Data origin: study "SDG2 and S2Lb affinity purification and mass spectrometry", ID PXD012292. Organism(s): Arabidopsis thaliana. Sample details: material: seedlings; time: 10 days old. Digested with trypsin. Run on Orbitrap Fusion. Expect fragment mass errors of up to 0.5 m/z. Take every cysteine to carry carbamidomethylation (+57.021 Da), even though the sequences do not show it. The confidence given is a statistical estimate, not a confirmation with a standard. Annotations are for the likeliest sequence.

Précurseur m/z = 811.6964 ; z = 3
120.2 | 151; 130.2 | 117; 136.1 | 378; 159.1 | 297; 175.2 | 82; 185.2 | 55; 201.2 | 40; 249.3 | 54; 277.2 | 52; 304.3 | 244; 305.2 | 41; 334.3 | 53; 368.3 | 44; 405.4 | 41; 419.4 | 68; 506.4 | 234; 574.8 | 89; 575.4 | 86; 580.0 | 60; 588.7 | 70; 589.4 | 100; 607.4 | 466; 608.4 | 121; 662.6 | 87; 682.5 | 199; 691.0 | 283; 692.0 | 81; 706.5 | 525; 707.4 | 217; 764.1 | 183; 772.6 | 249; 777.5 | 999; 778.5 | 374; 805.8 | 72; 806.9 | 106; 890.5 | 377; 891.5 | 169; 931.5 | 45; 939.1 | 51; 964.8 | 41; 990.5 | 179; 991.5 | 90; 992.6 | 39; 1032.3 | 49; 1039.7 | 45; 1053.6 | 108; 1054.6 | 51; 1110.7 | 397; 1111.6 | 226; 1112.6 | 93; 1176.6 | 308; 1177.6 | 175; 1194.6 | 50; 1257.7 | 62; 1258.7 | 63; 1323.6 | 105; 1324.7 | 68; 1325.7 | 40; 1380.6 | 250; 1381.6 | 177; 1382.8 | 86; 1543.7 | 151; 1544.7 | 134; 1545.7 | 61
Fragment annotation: 175.2: y_1; 304.3: y_2; 419.4: y_3; 506.4: y_4; 607.4: y_5; 706.5: y_6; 777.5: y_7; 890.5: y_8; 1053.6: y_9; 1110.7: y_10; 1257.7: y_11; 990.5: b_8; 1176.6: b_9; 588.7: b_9++; 1323.6: b_10; 662.6: b_10++; 1380.6: b_11; 691.0: b_11++; 1543.7: b_12; 772.6: b_12++; 964.8: b_16++; 185.2: b_2-H2O; 805.8: precursor-H2O+++; 120.2: imm F; 136.1: imm Y; 159.1: imm W; 608.4: y_5 isotope; 707.4: y_6 isotope; 778.5: y_7 isotope; 891.5: y_8 isotope; 991.5: b_8 isotope; 1054.6: y_9 isotope; 1111.6: y_10 isotope; 1177.6: b_9 isotope; 1324.7: b_10 isotope; 1381.6: b_11 isotope; 1544.7: b_12 isotope
Peptide: DSWDRESNWFGYIAVTSDER, 0.99
Error: +0.2 ppm
Cleavages seen: 12 of 19
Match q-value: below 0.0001
Precursor neutral mass: 2432.067 Da
Residues the ladder does not order: D1-N8